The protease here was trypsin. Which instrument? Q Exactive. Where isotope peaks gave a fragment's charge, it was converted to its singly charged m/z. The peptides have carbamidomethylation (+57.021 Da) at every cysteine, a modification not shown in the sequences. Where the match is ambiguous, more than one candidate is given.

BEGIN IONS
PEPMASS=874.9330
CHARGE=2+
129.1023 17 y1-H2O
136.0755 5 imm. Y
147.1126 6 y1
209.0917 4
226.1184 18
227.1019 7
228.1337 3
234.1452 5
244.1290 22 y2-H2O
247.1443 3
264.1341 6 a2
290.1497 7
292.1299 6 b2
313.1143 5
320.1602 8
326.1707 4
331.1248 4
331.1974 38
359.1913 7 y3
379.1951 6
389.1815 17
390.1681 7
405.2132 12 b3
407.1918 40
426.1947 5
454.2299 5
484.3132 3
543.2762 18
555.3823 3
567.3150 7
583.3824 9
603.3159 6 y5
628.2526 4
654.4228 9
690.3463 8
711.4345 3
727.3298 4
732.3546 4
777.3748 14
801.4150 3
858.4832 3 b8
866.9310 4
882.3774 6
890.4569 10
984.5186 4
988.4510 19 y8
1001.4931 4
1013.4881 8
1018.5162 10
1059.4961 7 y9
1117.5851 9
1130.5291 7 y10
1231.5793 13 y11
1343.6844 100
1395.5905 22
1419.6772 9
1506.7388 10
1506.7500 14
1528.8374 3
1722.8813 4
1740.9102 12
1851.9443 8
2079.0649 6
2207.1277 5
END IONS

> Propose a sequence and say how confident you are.
- QYLITAAPQCPFPDK [0.90]